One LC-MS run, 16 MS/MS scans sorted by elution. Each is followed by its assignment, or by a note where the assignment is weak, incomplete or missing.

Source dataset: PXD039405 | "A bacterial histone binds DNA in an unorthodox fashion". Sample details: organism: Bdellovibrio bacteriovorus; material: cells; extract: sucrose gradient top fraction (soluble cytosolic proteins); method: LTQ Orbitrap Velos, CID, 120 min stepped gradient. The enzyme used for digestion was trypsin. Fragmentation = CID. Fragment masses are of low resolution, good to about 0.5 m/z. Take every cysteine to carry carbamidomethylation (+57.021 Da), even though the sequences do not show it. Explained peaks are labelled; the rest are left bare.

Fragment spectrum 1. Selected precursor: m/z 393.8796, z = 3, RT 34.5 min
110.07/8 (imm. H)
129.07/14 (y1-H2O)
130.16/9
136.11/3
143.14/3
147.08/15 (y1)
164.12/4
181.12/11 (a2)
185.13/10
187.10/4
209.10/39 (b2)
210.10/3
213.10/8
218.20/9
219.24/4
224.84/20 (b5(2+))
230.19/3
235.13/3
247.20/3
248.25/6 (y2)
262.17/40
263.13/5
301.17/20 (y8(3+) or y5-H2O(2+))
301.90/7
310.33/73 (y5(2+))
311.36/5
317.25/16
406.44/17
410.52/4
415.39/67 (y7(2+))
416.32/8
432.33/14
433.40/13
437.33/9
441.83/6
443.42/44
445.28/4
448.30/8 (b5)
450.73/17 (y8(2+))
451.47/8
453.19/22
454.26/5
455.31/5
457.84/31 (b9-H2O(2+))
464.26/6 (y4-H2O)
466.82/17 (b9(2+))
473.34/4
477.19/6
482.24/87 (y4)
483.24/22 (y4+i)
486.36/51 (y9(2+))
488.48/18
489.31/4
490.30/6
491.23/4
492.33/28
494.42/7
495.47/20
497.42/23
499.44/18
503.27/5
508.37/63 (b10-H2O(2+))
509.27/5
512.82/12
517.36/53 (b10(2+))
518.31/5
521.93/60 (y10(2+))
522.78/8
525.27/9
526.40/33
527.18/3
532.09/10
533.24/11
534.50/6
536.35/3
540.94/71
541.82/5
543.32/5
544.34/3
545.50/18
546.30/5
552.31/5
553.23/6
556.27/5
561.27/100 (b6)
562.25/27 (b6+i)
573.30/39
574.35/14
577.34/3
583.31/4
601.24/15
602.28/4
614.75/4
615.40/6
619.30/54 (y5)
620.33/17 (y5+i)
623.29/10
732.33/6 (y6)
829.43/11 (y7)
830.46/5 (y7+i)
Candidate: HAAAPLHSFTK, probability 0.99
Intensity explained: 54%
Order not shown by the fragments: S8-F9

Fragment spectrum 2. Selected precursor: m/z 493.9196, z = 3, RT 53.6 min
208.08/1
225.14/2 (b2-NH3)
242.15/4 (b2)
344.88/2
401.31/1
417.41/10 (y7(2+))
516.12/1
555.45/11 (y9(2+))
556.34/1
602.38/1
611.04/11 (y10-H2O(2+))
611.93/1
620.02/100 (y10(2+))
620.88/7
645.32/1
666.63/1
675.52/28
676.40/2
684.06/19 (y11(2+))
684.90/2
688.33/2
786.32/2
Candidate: LQEFESRNELSK, probability 0.90
Intensity explained: 74%
Order not shown by the fragments: F4-E5, S6-K12

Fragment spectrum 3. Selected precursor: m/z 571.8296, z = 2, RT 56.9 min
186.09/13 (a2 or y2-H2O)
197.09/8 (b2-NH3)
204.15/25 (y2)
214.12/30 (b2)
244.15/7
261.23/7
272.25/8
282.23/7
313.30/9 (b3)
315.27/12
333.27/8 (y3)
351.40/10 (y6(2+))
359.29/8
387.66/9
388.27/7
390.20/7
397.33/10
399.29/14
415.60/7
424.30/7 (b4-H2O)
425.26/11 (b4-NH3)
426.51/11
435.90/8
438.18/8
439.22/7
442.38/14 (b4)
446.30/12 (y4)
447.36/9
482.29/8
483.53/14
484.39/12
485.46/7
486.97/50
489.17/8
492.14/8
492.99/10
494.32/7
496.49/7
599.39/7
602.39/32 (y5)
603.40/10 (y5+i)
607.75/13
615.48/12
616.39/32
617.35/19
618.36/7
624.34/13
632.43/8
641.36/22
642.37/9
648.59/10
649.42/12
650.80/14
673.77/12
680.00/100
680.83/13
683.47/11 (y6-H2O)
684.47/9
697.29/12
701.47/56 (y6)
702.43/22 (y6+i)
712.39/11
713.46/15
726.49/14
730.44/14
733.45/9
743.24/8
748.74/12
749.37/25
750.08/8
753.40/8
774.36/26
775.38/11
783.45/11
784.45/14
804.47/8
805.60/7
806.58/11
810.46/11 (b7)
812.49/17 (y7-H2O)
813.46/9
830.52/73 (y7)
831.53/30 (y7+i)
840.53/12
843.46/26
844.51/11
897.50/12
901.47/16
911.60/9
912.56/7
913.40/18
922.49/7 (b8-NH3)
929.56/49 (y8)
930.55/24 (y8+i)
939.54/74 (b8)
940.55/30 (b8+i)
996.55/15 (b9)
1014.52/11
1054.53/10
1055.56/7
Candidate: VNVEVRLEGK, probability 0.99
Intensity explained: 39%
Order not shown by the fragments: V1-N2

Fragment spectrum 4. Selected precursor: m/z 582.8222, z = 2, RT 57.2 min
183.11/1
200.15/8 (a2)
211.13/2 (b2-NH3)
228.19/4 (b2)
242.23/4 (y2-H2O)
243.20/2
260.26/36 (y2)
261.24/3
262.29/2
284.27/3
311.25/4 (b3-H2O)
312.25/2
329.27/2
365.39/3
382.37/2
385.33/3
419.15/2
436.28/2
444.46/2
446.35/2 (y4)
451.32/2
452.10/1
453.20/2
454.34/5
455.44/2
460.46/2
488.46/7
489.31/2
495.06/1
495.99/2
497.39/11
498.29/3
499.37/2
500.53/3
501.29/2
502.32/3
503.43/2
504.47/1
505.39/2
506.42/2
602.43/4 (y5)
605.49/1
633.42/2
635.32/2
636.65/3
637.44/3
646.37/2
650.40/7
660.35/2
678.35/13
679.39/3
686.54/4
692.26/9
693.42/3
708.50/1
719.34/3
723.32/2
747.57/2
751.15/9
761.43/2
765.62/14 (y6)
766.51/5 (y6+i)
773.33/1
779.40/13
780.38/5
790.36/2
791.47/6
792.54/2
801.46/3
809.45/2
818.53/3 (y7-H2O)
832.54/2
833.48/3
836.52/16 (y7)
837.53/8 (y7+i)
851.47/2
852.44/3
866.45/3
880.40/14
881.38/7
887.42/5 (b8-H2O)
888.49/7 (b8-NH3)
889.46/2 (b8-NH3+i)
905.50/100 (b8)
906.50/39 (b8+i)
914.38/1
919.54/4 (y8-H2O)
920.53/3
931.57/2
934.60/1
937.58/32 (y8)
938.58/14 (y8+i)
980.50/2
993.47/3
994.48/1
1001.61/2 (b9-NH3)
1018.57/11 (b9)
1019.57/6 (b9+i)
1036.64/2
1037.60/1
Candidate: NLTAYRADLK, probability 0.99
Intensity explained: 58%
Order not shown by the fragments: N1-L2, A7-D8

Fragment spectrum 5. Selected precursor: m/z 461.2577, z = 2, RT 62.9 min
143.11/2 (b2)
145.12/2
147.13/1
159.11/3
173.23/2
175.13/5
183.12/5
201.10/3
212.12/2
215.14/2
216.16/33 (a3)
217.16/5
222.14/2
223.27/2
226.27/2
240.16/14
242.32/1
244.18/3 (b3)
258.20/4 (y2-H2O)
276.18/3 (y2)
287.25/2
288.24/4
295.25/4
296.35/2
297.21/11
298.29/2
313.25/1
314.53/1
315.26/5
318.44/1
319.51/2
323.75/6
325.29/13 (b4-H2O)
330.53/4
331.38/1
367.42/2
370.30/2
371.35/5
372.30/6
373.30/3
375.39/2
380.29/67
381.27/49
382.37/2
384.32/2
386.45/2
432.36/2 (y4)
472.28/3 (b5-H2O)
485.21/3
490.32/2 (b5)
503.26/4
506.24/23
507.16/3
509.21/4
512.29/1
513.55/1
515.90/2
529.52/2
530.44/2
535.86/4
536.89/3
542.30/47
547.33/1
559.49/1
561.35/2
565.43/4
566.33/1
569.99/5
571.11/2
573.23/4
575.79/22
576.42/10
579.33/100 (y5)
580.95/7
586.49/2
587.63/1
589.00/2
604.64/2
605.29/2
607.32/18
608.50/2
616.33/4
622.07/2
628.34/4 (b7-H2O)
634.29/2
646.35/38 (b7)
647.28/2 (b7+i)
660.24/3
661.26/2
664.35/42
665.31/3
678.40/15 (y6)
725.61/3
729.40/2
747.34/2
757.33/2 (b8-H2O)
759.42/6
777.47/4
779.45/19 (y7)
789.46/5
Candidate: AATVFGVEK, probability 0.99
Intensity explained: 33%
Order not shown by the fragments: G6-V7, E8-K9

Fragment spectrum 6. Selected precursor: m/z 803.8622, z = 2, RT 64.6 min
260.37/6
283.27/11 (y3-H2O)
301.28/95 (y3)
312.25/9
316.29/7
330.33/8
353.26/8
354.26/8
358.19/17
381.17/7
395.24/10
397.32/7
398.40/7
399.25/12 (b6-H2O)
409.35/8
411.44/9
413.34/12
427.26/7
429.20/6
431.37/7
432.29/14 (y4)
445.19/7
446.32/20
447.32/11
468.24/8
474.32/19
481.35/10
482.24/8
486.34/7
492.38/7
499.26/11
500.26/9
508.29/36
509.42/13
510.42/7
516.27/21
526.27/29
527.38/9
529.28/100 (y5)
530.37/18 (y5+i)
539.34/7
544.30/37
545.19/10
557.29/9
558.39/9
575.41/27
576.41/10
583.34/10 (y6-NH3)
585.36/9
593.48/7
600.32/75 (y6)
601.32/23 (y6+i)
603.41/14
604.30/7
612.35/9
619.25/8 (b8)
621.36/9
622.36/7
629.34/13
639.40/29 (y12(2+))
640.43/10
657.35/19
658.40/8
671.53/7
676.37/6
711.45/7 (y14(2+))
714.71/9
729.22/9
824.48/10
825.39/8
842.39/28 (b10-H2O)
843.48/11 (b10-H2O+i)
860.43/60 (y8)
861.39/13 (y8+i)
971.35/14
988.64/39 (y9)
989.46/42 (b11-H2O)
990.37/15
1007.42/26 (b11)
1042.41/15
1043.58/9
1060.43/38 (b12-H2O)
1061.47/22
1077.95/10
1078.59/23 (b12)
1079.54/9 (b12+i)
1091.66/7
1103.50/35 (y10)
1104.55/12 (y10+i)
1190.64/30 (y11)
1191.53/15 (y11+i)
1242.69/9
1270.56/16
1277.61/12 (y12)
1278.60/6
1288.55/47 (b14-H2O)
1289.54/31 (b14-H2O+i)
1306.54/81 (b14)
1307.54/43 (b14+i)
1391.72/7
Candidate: GGASGSSDQIM[Oxidation]APMPGK, probability 0.50 or GGTGGSSDQIM[Oxidation]APMPGK, probability 0.40

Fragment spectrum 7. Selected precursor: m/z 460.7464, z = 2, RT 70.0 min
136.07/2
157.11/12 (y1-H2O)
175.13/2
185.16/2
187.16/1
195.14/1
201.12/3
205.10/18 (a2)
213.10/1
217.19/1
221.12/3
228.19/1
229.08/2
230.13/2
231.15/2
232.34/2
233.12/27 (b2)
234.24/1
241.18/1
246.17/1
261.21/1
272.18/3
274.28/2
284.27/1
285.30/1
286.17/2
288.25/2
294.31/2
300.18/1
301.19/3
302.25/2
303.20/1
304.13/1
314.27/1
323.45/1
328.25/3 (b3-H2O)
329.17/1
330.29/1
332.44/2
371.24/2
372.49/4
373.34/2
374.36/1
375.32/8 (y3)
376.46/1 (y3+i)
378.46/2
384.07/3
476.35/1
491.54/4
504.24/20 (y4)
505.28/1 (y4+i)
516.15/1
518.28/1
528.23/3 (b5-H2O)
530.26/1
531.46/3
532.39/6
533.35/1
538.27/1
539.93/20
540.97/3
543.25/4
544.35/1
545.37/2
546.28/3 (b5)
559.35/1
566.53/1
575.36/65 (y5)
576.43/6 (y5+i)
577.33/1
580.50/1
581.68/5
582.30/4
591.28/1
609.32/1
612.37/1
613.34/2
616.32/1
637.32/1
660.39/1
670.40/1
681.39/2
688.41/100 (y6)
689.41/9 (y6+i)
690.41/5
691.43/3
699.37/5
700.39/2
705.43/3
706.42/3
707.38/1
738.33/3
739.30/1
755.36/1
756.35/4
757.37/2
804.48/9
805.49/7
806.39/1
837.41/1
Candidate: TMLAESLR, probability 0.99
Intensity explained: 58%
Order not shown by the fragments: T1-M2, S6-R8

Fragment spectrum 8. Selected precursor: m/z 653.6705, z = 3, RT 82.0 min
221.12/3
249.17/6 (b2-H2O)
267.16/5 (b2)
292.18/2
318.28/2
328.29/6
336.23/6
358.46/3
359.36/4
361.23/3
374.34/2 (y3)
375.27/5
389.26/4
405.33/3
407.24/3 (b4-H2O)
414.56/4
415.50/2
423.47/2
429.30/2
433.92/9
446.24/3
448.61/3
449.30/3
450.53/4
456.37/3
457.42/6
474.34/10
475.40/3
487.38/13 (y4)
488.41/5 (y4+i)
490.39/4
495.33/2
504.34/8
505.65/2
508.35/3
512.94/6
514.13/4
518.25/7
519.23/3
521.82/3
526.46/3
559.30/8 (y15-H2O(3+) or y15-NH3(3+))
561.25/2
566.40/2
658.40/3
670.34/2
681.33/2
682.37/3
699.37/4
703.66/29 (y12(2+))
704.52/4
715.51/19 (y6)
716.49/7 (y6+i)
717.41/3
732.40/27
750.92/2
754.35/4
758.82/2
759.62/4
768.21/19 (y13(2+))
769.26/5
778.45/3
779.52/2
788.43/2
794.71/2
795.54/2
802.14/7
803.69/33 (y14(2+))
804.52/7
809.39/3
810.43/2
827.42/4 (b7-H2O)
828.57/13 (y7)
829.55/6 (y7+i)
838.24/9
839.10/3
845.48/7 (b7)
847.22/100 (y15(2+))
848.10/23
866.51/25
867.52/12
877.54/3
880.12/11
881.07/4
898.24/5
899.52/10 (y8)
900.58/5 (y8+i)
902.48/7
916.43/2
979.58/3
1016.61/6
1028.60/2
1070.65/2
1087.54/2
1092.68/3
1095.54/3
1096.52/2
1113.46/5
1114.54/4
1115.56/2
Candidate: EHSAEYQSQALIDLARK, probability 0.99
Intensity explained: 44%
Order not shown by the fragments: E1-H2, Y6-Q7, S8-Q9, I12-D13, A15-K17

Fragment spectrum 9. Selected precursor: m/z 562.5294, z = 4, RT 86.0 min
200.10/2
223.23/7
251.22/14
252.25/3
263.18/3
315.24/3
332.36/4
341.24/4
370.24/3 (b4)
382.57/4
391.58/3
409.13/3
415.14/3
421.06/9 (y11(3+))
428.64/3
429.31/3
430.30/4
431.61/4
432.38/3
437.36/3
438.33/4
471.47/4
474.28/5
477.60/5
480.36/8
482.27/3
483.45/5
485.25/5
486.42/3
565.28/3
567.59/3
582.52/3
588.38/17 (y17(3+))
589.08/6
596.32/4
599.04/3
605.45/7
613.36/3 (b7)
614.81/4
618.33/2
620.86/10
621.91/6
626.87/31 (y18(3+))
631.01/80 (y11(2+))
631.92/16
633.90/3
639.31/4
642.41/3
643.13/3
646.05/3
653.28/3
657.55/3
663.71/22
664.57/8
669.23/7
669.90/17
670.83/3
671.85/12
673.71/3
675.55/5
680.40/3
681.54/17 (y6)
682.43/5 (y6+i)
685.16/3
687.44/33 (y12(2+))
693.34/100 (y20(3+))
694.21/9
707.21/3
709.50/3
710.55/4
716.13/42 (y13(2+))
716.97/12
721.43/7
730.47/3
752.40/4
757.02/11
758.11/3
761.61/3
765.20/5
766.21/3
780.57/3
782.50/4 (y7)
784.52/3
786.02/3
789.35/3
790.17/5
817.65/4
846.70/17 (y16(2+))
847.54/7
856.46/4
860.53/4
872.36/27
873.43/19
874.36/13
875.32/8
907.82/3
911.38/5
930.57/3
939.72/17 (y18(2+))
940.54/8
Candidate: GIAQDAGGM[Oxidation]GLM[Oxidation]IAFTPHDGKK, probability 0.99
Intensity explained: 44%
Order not shown by the fragments: G1-I2, A3-Q4, G8-M9, M12-F15, P17-K22

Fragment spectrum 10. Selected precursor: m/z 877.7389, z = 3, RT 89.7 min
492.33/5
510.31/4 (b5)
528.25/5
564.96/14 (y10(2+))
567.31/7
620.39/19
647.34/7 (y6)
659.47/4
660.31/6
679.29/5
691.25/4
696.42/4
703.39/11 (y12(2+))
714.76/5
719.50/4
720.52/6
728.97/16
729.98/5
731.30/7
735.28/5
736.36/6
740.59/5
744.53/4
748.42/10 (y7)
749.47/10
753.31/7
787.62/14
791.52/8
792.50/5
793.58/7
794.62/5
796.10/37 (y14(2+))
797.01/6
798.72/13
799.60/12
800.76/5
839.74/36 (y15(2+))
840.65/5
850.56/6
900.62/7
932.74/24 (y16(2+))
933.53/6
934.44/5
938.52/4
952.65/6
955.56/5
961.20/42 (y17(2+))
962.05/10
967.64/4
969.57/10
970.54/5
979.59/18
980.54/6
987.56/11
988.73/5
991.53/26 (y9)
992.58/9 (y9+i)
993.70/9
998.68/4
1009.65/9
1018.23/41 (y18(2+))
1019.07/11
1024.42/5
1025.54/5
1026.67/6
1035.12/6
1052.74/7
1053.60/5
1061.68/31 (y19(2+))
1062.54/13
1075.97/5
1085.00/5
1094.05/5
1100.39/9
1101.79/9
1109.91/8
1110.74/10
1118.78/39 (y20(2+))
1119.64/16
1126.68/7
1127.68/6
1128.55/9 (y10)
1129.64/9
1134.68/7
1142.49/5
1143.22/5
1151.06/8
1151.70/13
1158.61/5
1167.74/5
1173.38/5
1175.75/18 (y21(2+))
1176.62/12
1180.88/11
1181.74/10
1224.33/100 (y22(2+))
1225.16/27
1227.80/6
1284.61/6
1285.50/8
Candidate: AIPNNSNGWSGQNYHGWTNATVDK, probability 0.99
Intensity explained: 42%
Order not shown by the fragments: A1-I2, G11-Q12, N13-Y14, G16-W17, N19-K24

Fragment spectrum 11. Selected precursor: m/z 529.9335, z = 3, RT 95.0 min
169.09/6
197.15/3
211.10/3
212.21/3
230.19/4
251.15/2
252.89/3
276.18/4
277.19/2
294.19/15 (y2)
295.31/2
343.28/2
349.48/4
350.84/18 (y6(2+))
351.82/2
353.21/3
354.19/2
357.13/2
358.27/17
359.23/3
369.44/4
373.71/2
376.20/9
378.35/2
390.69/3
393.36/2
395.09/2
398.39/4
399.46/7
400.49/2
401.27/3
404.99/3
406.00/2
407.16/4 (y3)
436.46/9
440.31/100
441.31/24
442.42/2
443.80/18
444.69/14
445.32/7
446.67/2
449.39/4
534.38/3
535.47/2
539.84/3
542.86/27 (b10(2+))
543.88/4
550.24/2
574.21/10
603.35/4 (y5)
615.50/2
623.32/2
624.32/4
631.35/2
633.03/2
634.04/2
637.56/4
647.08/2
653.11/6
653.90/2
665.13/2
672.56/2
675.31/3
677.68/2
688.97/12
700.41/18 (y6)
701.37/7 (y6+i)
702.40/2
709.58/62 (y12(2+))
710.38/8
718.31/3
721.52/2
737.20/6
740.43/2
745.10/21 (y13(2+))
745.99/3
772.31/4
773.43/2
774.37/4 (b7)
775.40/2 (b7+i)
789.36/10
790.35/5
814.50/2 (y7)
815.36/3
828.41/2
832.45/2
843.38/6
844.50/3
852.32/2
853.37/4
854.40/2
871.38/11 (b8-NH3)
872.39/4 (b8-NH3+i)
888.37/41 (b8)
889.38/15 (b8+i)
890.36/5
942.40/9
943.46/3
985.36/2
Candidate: VAGMHFMNPVPLM[Oxidation]K, probability 0.99
Intensity explained: 36%
Order not shown by the fragments: G3-M7, M13-K14

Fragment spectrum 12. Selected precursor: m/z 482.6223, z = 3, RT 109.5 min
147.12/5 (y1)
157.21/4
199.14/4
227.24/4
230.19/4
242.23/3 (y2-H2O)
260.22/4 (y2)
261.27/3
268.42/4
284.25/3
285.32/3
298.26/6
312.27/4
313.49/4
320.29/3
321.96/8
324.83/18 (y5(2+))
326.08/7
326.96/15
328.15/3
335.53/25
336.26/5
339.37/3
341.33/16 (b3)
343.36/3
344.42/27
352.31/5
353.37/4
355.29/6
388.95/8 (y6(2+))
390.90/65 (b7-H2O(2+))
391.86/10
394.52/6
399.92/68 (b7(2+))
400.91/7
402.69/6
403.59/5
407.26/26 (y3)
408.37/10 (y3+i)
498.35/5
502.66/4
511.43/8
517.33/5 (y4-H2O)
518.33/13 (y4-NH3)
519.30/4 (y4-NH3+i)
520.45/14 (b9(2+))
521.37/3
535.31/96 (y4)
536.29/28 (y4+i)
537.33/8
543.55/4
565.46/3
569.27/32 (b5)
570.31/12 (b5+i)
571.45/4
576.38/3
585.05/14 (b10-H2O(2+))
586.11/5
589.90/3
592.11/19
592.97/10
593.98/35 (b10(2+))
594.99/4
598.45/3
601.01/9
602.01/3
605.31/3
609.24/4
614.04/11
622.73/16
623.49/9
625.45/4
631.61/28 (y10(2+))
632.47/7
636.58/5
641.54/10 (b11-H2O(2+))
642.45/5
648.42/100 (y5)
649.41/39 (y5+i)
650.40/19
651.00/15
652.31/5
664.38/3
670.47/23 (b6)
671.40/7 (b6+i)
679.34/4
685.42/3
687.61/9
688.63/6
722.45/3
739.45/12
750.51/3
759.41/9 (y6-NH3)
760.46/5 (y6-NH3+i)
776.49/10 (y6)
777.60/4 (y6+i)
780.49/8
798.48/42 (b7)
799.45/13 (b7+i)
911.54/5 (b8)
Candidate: ALRLDTQIQFLK, probability 0.99
Intensity explained: 63%
Order not shown by the fragments: A1-L2, L4-D5

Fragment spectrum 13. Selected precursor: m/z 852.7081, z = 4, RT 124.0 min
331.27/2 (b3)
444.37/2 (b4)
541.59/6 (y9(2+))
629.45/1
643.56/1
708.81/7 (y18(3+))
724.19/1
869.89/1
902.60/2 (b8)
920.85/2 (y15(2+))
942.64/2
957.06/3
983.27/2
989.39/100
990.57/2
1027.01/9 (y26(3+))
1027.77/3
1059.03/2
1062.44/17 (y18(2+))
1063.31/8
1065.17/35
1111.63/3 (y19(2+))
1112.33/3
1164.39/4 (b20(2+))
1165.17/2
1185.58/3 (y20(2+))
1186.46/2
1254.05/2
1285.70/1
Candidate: SENLPYVVHFVPSVTYEHIDLRLDNPILK, probability 0.90
Intensity explained: 25%
Order not shown by the fragments: S1-N3, P5-V8, P12-V14, T15-D20, L21-K29

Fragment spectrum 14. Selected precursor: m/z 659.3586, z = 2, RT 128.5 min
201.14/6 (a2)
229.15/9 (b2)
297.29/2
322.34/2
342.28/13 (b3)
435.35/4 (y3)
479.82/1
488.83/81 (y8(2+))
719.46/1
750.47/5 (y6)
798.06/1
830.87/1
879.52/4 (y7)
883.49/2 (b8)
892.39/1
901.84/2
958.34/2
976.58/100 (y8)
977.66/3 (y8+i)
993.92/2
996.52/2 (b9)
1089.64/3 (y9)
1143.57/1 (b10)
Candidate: DLLPEDSILFR, probability 0.70 or DLLPEDSLLFR, probability 0.30

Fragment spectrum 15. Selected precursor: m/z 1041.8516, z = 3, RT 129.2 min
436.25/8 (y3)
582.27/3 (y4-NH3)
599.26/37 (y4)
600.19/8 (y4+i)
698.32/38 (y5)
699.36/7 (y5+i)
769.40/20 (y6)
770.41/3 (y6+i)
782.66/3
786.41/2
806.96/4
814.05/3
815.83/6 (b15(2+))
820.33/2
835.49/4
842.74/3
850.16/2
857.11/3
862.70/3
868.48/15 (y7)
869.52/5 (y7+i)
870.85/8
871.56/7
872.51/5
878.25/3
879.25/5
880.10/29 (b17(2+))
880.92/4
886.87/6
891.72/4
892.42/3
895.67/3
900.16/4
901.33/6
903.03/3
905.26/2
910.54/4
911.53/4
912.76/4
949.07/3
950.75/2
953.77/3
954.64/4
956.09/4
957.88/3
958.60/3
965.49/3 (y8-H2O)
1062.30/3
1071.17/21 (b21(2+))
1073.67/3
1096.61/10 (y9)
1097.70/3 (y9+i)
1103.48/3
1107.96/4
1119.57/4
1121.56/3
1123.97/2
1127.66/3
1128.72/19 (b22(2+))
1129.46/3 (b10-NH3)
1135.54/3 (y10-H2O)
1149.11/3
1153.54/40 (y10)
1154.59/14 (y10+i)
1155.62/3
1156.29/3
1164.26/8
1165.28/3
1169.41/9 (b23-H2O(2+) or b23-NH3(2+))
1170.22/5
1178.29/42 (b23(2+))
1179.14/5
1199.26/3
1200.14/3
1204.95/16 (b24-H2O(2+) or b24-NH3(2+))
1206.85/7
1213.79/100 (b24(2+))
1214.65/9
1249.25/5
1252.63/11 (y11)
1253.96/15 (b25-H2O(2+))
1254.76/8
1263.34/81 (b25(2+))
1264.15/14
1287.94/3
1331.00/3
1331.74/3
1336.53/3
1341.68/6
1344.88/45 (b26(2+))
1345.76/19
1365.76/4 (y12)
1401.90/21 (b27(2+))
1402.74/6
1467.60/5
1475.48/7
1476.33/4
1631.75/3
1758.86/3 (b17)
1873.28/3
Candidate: AVQM[Oxidation]EFHGTEGAQDLGALVGLDVAVYNFR, probability 0.99
Intensity explained: 68%
Order not shown by the fragments: A1-L15, G16-A17, F28-R29

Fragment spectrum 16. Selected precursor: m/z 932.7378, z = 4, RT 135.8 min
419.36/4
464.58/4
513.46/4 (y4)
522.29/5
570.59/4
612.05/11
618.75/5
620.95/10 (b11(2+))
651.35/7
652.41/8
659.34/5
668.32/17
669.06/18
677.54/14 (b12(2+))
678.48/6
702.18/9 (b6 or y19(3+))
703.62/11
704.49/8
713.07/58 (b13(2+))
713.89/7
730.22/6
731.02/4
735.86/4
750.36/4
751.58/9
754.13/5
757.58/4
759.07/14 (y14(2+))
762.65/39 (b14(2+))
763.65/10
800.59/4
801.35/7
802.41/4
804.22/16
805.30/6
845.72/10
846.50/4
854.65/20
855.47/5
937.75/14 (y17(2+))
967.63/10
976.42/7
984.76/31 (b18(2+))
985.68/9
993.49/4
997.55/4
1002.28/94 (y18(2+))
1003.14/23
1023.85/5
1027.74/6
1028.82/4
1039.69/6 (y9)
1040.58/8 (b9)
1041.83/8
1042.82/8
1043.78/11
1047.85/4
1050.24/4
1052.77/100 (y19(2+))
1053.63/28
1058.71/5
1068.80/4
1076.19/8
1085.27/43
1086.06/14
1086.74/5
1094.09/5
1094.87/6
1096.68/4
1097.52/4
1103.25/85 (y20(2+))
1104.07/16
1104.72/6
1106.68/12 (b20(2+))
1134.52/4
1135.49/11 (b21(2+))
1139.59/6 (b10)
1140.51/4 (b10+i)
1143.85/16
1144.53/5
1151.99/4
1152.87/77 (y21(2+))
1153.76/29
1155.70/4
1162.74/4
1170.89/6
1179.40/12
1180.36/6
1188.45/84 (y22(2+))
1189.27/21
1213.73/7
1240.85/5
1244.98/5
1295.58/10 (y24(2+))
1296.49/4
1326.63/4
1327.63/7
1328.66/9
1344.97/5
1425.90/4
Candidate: RFDPADQPIVTLAVTTELDEGAAYDLANEVIKPR, probability 0.99
Intensity explained: 51%
Order not shown by the fragments: R1-I9, D19-E20, A22-D25, L26-V30, I31-R34